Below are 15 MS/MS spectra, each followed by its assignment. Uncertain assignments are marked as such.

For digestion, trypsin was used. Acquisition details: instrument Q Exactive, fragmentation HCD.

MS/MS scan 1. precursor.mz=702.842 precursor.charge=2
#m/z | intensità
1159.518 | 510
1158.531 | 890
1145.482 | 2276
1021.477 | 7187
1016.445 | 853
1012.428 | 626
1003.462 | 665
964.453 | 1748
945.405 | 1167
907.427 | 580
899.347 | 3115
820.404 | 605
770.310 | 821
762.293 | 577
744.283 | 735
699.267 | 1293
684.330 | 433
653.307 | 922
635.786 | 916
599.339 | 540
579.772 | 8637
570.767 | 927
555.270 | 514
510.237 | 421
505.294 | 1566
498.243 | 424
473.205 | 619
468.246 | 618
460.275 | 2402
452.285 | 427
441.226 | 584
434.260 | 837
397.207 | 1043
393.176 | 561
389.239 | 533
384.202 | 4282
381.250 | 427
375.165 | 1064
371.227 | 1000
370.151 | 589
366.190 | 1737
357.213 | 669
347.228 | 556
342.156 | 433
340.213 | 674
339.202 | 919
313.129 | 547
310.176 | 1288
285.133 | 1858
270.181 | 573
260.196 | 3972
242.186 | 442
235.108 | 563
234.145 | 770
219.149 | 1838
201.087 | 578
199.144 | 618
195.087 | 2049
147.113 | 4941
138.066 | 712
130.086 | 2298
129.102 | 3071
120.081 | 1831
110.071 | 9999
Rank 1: VFHGGSGSTDAEIK [almost certain, 99%]
Peak annotations: 110.071 Imm-H; 120.081 Imm-F; 129.102 y_1-H2O; 130.086 y_1-NH3; 147.113 y_1; 195.087 int HG; 201.087 int AE; 219.149 a_2; 242.186 y_2-H2O; 260.196 y_2; 285.133 int FH; 342.156 int FHG; 366.190 b_3-H2O; 371.227 y_3-H2O; 384.202 b_3; 389.239 y_3; 441.226 b_4; 460.275 y_4; 473.205 b_10++; 498.243 b_5; 570.767 y_12-H2O++; 579.772 y_12++; 653.307 y_13++; 820.404 y_8; 907.427 y_9; 945.405 b_10; 964.453 y_10; 1003.462 y_11-H2O; 1016.445 b_11; 1021.477 y_11; 1145.482 b_12; 1158.531 y_12

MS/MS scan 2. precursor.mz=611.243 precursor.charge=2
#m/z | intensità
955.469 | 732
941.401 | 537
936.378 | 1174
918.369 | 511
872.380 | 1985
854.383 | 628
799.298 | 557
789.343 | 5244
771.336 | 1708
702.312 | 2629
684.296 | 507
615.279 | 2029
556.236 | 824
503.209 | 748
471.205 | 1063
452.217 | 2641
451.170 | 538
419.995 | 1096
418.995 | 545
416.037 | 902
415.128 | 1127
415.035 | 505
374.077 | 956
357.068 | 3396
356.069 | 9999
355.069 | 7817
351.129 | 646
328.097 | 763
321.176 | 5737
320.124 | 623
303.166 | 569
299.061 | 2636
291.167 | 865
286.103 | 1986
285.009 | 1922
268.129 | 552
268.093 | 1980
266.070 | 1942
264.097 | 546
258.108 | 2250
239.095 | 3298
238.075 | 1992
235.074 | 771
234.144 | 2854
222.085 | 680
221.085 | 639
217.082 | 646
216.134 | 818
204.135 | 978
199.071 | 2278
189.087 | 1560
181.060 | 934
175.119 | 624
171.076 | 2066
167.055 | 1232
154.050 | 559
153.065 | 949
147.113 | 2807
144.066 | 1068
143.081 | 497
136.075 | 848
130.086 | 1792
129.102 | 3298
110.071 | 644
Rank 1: D[Dehydrated]TSM[Oxidation]SSYMSSK [about even, 40%] or DTS[Dehydrated]M[Oxidation]SSYMSSK [less likely, 30%] or DT[Dehydrated]SM[Oxidation]SSYMSSK [less likely, 20%]
Peak annotations, taking the likeliest candidate: 129.102 y_1-H2O; 130.086 y_1-NH3; 136.075 Imm-Y; 147.113 y_1; 171.076 a_2; 181.060 b_2-H2O; 189.087 int TS; 199.071 b_2; 216.134 y_2-H2O; 234.144 y_2; 235.074 int SM[Oxidation]; 258.108 a_3; 268.093 b_3-H2O; 286.103 b_3; 303.166 y_3-H2O; 321.176 y_3; 415.128 b_4-H2O; 452.217 y_4; 503.209 y_9-H2O++; 615.279 y_5; 684.296 y_6-H2O; 702.312 y_6; 771.336 y_7-H2O; 789.343 y_7; 872.380 y_8-CH4SO; 918.369 y_8-H2O; 936.378 y_8

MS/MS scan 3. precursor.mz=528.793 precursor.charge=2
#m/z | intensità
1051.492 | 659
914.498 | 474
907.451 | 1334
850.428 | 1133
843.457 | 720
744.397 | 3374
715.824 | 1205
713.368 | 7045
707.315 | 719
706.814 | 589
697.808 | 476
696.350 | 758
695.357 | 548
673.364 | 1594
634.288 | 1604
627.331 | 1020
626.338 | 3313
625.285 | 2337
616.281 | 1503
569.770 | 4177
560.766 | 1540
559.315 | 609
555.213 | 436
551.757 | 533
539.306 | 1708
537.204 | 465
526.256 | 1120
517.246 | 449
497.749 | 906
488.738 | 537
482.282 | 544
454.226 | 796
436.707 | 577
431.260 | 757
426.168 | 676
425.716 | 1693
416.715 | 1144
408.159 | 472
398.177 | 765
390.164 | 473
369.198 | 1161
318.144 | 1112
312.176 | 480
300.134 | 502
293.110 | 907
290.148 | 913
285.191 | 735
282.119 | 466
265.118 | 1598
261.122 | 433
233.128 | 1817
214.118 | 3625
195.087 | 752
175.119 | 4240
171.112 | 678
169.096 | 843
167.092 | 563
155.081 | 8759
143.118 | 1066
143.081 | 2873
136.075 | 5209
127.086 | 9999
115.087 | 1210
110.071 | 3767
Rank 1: AAAVANQGK[Formyl]AK [less likely, 25%] or AAAVANQGKAK[Formyl] [less likely, 15%]
Peak annotations, taking the likeliest candidate: 115.087 a_2; 143.081 b_2; 214.118 b_3; 431.260 y_4; 559.315 y_5; 673.364 y_6; 744.397 y_7; 843.457 y_8; 914.498 y_9

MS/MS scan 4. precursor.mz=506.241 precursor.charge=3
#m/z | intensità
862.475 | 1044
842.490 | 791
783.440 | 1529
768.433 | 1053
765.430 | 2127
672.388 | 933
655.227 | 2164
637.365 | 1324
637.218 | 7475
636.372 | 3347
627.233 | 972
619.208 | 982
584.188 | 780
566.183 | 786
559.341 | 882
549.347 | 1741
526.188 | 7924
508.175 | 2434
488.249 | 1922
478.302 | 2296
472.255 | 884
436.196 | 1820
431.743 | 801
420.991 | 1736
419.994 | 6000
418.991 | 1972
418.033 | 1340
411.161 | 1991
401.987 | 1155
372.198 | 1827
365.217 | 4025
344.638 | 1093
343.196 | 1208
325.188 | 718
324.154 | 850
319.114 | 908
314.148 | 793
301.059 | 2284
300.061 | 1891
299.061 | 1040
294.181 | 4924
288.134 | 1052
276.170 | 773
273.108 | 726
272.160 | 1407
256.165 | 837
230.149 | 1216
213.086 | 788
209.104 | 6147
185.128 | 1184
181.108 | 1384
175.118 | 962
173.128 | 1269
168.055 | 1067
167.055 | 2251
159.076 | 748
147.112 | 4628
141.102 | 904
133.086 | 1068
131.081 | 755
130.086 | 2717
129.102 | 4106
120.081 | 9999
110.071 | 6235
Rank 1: HASDDE[Dehydrated]PFSALAFK [more likely than not, 70%] or HASDD[Dehydrated]EPFSALAFK [less likely, 15%]
Peak annotations, taking the likeliest candidate: 110.071 Imm-H; 120.081 Imm-F; 129.102 y_1-H2O; 130.086 y_1-NH3; 131.081 int AS-CO; 147.112 y_1; 159.076 int AS; 181.108 a_2; 185.128 int AL; 209.104 b_2; 256.165 int ALA; 272.160 int SAL; 276.170 y_2-H2O; 294.181 y_2; 319.114 b_6++; 343.196 int SALA; 365.217 y_3; 411.161 b_4; 431.743 y_8-H2O++; 478.302 y_4; 508.175 b_5-H2O; 526.188 b_5; 619.208 b_6-H2O; 636.372 y_6; 637.218 b_6; 765.430 y_7-H2O; 783.440 y_7; 862.475 y_8-H2O

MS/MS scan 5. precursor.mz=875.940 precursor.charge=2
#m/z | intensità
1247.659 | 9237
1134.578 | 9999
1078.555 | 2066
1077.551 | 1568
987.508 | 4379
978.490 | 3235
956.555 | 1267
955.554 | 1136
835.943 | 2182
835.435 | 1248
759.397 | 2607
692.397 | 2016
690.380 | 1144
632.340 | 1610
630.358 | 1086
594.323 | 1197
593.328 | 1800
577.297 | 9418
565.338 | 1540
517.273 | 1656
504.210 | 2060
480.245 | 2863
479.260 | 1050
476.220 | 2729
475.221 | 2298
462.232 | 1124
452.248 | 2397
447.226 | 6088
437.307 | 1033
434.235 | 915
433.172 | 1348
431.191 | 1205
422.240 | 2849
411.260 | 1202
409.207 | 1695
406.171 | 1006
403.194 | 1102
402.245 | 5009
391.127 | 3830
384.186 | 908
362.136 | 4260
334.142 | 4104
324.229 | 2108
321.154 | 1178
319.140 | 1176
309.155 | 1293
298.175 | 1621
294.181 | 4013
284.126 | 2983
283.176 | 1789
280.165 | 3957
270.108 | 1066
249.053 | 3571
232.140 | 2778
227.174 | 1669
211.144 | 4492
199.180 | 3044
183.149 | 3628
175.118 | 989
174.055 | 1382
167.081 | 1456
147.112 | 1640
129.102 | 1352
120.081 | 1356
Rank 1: AAPC[Trioxidation]IIFIDEIDAVGR [more likely than not, 80%]
Peak annotations: 120.081 Imm-F; 175.118 y_1; 232.140 y_2; 362.136 int PC[Trioxidation]I; 391.127 b_4; 402.245 y_4; 433.172 int APC[Trioxidation]I; 475.221 int PC[Trioxidation]II; 504.210 b_5; 517.273 y_5; 630.358 y_6; 759.397 y_7; 987.508 y_9; 1134.578 y_10; 1247.659 y_11

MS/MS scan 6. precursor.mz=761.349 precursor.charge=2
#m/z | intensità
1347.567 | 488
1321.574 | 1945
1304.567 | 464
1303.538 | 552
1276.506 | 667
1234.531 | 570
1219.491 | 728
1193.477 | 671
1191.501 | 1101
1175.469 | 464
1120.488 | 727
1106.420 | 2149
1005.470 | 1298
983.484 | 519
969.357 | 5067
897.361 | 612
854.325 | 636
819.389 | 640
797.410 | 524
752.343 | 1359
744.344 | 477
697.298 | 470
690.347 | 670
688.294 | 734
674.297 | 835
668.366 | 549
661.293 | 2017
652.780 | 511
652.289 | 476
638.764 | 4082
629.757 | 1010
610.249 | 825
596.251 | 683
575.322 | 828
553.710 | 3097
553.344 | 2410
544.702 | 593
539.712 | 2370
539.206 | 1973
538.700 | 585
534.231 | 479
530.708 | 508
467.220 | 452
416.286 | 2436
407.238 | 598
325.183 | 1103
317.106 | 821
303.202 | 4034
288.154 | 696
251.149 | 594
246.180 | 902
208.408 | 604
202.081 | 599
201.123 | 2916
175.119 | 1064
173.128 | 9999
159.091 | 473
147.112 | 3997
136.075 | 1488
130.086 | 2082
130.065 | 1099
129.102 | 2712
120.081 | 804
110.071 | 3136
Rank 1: SLSNDWEDHLGVK plus a sodium ion in place of a proton (+21.982 Da), site not determined [highly likely, 90%]
Peak annotations: 110.071 Imm-H; 129.102 y_1-H2O; 130.086 y_1-NH3; 147.112 y_1; 159.091 Imm-W; 173.128 a_2; 201.123 b_2; 202.081 int SN; 246.180 y_2; 251.149 int HL; 288.154 b_3; 303.202 y_3; 407.238 int HLGV; 416.286 y_4; 539.206 b_5; 544.702 b_9-H2O++; 553.344 y_5; 553.710 b_9++; 610.249 b_10++; 629.757 b_11-H2O++; 638.764 b_11++; 652.289 y_11-H2O++; 652.780 y_11-NH3++; 661.293 y_11++; 668.366 y_6; 688.294 b_12++; 752.343 precursor-H2O++; 797.410 y_7; 854.325 b_7; 969.357 b_8; 983.484 y_8; 1106.420 b_9; 1120.488 y_9; 1191.501 a_10; 1219.491 b_10; 1234.531 y_10; 1276.506 b_11; 1304.567 y_11-NH3; 1321.574 y_11

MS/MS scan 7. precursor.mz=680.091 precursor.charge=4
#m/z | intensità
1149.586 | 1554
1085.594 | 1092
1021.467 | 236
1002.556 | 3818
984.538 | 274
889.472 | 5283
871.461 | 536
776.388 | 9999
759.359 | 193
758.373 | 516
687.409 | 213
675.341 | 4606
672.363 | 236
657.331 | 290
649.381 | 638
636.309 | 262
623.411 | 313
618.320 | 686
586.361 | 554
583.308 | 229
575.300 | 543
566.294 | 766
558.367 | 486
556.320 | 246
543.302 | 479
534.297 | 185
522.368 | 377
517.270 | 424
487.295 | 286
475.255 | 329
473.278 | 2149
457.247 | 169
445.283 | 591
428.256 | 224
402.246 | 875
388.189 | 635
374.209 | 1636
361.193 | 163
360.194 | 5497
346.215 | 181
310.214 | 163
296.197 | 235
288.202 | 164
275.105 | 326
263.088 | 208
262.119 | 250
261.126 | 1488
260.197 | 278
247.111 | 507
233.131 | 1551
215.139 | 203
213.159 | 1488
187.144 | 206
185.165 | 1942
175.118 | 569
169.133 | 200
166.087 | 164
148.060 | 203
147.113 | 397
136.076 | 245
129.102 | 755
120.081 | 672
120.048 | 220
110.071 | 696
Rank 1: not identified

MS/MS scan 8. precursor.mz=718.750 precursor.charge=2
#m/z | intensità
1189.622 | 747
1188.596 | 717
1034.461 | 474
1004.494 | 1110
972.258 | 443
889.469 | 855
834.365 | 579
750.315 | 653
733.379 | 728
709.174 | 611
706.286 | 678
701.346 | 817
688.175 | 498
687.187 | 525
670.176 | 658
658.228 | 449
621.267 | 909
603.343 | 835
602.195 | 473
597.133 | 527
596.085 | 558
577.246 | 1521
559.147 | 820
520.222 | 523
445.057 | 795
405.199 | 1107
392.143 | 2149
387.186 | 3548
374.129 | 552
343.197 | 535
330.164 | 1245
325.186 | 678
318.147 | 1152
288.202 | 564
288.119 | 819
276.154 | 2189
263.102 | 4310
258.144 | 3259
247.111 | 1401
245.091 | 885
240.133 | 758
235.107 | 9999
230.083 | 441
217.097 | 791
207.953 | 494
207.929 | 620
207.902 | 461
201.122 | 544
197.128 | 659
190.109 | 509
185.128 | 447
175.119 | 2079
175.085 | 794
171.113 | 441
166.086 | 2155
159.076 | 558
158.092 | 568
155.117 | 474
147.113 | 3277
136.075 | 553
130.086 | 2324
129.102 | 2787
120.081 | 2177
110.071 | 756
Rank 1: DFELEETDEEK with an iron(III) ion in place of three protons (+52.911 Da) (unlocalised) [highly likely, 90%]
Peak annotations: 120.081 Imm-F; 129.102 y_1-H2O; 130.086 y_1-NH3; 147.113 y_1; 235.107 a_2; 245.091 b_2-H2O; 258.144 y_2-H2O; 263.102 b_2; 276.154 y_2; 387.186 y_3-H2O; 405.199 y_3; 445.057 b_3; 520.222 y_4; 621.267 y_5; 687.187 b_5; 750.315 y_6

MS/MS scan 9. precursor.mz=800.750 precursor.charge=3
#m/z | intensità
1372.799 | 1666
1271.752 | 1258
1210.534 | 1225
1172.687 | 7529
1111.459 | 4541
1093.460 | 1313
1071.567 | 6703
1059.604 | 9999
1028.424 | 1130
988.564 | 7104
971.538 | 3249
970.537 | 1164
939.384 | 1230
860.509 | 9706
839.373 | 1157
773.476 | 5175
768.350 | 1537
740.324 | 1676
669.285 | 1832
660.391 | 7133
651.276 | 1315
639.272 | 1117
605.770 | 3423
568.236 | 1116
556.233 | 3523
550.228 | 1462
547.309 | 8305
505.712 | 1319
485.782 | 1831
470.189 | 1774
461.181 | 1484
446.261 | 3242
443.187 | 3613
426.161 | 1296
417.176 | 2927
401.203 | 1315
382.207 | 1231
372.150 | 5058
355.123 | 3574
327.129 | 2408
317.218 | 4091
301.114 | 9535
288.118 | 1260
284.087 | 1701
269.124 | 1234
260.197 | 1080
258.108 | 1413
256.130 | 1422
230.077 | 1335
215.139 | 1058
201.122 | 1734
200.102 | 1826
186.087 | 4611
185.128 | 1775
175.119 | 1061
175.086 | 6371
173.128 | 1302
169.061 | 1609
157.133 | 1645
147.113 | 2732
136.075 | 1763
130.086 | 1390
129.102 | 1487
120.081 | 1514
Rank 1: ANDAAGD[Dehydrated]GTTTATVLAQSIITEGLK [less likely, 35%] or ANDAAGDGT[Dehydrated]TTATVLAQSIITEGLK [less likely, 15%] or ANDAAGDGTT[Dehydrated]TATVLAQSIITEGLK [less likely, 15%] or ANDAAGDGTTT[Dehydrated]ATVLAQSIITEGLK [less likely, 15%]
Peak annotations, taking the likeliest candidate: 129.102 y_1-H2O; 130.086 y_1-NH3; 147.113 y_1; 157.133 int LA-CO; 169.061 b_2-NH3; 173.128 int TV-CO; 185.128 int LA; 186.087 b_2; 200.102 int AQ; 201.122 int TV; 215.139 int IT; 230.077 int ND; 258.108 int DAA; 260.197 y_2; 284.087 b_3-NH3; 288.118 int TEG; 301.114 b_3; 317.218 y_3; 355.123 b_4-NH3; 372.150 b_4; 401.203 int ITEG; 426.161 b_5-NH3; 443.187 b_5; 446.261 y_4; 485.782 y_9-H2O++; 547.309 y_5; 660.391 y_6; 773.476 y_7; 860.509 y_8; 939.384 b_11-H2O; 971.538 y_9-NH3; 988.564 y_9; 1028.424 b_12; 1059.604 y_10; 1111.459 b_13-H2O; 1172.687 y_11; 1210.534 b_14-H2O; 1271.752 y_12; 1372.799 y_13

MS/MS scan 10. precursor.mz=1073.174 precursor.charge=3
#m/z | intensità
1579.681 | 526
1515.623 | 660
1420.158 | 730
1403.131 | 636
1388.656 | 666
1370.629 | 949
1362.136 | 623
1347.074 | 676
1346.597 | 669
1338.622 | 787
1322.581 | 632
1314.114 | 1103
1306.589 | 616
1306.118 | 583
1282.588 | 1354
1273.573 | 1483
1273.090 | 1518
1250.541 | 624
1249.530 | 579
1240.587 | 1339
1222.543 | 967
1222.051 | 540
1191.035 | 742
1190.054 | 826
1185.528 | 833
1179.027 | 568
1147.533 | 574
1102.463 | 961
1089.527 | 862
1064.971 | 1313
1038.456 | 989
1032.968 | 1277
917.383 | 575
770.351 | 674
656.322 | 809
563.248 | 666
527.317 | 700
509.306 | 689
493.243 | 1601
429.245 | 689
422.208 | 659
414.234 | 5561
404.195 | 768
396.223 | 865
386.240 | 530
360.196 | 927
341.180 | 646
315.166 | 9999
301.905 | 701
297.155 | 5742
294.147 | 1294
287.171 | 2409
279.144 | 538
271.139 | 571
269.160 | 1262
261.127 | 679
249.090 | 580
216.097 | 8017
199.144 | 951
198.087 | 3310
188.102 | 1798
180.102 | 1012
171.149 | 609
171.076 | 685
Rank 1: NTVVIM[Oxidation]TSNLGSDLIQEHFGQM[Dioxidation]NYAQMK [less likely, 20%] or NTVVIM[Oxidation]TSNLGSDLIQEHFGQMNYAQM[Dioxidation]K [less likely, 15%]
Peak annotations, taking the likeliest candidate: 171.149 int VV-CO; 188.102 a_2; 198.087 b_2-H2O; 199.144 int VV; 216.097 b_2; 249.090 int M[Oxidation]T; 261.127 y_2-NH3; 287.171 a_3; 297.155 b_3-H2O; 315.166 b_3; 360.196 int VIM[Oxidation]; 386.240 a_4; 396.223 b_4-H2O; 414.234 b_4; 509.306 b_5-H2O; 527.317 b_5; 917.383 y_7; 1064.971 y_18++; 1102.463 y_9; 1222.051 y_21++; 1222.543 y_21++ M+1; 1249.530 y_10; 1250.541 y_10 M+1; 1515.623 y_12

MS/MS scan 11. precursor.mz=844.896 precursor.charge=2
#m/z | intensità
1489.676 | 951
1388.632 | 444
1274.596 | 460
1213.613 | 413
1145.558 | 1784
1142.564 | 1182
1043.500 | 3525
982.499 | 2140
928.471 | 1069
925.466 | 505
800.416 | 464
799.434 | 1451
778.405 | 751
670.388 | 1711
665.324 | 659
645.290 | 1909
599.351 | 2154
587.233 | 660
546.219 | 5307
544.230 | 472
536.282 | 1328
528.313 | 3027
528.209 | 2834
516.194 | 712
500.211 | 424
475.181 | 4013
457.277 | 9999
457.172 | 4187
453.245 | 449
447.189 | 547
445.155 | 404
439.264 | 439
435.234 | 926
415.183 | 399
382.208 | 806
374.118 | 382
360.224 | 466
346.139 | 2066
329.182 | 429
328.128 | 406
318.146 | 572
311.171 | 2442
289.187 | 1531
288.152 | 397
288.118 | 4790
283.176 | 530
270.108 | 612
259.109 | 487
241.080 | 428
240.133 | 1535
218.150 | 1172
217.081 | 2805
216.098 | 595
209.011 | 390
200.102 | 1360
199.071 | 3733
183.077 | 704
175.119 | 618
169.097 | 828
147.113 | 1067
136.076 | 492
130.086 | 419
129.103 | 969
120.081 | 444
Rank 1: AQTNEYGFLETPYR [almost certain, 99%]
Peak annotations: 120.081 Imm-F; 136.076 Imm-Y; 175.119 y_1; 183.077 b_2-NH3; 200.102 b_2; 435.234 y_3; 536.282 y_4; 544.230 b_5; 665.324 y_5; 778.405 y_6; 925.466 y_7; 982.499 y_8; 1145.558 y_9; 1274.596 y_10; 1388.632 y_11; 1489.676 y_12

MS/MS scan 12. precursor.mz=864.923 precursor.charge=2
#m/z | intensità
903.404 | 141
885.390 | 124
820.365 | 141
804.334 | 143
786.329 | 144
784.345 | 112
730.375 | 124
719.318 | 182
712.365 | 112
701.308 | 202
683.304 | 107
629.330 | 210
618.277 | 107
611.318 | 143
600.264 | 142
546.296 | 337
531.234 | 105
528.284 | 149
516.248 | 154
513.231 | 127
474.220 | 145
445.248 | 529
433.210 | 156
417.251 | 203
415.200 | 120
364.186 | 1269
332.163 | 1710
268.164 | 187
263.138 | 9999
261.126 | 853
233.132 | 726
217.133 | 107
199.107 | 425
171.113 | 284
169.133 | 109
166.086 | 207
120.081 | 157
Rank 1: M[Oxidation]IAITTTSGTGSEVTPF [highly likely, 90%]
Peak annotations: 120.081 Imm-F; 166.086 y_1; 171.113 int TP-CO; 199.107 int TP; 233.132 a_2; 261.126 b_2; 263.138 y_2; 268.164 b_3-CH4SO; 332.163 b_3; 364.186 y_3; 417.251 a_4; 445.248 b_4; 528.284 b_5-H2O; 546.296 b_5; 629.330 b_6-H2O; 730.375 b_7-H2O

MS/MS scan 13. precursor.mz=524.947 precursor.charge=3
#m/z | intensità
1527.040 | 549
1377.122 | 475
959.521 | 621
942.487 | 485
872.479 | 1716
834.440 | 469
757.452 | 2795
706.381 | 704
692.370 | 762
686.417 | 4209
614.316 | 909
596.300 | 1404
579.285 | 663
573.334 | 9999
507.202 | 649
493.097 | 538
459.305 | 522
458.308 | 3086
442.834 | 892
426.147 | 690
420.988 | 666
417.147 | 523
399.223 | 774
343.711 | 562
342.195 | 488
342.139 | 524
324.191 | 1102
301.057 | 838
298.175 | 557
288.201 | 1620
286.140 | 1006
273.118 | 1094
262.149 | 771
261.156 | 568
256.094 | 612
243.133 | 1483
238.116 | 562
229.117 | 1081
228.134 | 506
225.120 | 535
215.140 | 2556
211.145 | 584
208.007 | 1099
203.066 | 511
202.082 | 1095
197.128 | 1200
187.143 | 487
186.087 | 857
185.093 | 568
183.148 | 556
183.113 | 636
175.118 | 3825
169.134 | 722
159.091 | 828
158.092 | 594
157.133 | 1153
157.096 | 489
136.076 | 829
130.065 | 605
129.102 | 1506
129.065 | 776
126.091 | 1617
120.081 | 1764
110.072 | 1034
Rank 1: ELVSNASDALDK[Acetyl]IR [highly likely, 90%]
Peak annotations: 126.091 Imm-K(ac)-NH3; 158.092 y_1-NH3; 175.118 y_1; 186.087 int NA; 202.082 int SN; 203.066 int SD; 215.140 a_2; 225.120 b_2-H2O; 229.117 int LD; 243.133 b_2; 273.118 int SNA; 286.140 int DK[Acetyl]; 288.201 y_2; 324.191 b_3-H2O; 343.711 y_5++; 399.223 int LDK[Acetyl]; 458.308 y_3; 573.334 y_4; 596.300 b_6-H2O; 614.316 b_6; 686.417 y_5; 757.452 y_6; 872.479 y_7; 942.487 y_8-NH3; 959.521 y_8

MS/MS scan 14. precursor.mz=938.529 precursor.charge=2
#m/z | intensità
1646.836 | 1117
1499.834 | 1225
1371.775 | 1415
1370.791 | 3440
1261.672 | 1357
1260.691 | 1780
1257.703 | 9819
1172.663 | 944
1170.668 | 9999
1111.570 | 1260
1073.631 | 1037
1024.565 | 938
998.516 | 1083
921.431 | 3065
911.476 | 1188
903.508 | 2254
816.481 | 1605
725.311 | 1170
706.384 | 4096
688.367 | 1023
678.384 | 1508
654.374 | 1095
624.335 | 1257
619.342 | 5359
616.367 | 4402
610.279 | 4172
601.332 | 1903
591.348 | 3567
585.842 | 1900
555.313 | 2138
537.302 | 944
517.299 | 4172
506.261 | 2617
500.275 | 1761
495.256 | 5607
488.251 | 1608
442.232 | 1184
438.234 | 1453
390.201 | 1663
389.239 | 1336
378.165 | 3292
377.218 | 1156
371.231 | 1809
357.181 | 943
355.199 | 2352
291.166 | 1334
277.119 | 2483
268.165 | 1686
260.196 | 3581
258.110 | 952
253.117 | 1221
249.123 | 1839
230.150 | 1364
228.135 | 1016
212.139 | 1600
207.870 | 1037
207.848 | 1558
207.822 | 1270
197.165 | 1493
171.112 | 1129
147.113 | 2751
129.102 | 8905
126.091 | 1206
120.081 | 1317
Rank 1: KTFEISPK[Acetyl]SSIVQELK [highly likely, 90%]
Peak annotations: 120.081 Imm-F; 126.091 Imm-K(ac)-NH3; 129.102 y_1-H2O; 147.113 y_1; 212.139 b_2-H2O; 228.135 int VQ; 230.150 b_2; 249.123 int TF; 258.110 int QE; 260.196 y_2; 268.165 int PK[Acetyl]; 277.119 int FE; 355.199 int SPK[Acetyl]; 371.231 y_3-H2O; 377.218 b_3; 378.165 int TFE; 389.239 y_3; 390.201 int FEI; 442.232 int SPK[Acetyl]S; 488.251 b_4-H2O; 500.275 y_4-NH3; 506.261 b_4; 517.299 y_4; 555.313 int PK[Acetyl]SSI; 585.842 y_10++; 591.348 a_5; 601.332 b_5-H2O; 616.367 y_5; 619.342 b_5; 678.384 a_6; 688.367 b_6-H2O; 706.384 b_6; 816.481 y_7; 903.508 y_8; 1170.668 y_10; 1257.703 y_11; 1260.691 b_11; 1370.791 y_12; 1499.834 y_13

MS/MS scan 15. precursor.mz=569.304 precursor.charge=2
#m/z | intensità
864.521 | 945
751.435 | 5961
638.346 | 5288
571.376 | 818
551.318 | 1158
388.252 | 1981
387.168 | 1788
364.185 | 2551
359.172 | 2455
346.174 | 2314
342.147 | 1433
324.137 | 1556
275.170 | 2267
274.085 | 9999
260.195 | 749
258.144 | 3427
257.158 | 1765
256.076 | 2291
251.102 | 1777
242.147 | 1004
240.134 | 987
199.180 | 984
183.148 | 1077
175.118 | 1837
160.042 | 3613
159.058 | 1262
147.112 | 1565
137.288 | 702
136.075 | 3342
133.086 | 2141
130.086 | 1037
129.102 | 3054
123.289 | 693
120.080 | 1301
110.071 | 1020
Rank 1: [Formyl]-MNILSYLQK [highly likely, 90%]
Peak annotations: 129.102 y_1-H2O; 130.086 y_1-NH3; 136.075 Imm-Y; 147.112 y_1; 160.042 b_1; 242.147 int LQ; 251.102 int SY; 256.076 b_2-H2O; 257.158 y_2-H2O; 258.144 y_2-NH3; 274.085 b_2; 275.170 y_2; 346.174 int LSY-H2O; 359.172 a_3; 364.185 int LSY; 387.168 b_3; 388.252 y_3; 551.318 y_4; 638.346 y_5; 751.435 y_6; 864.521 y_7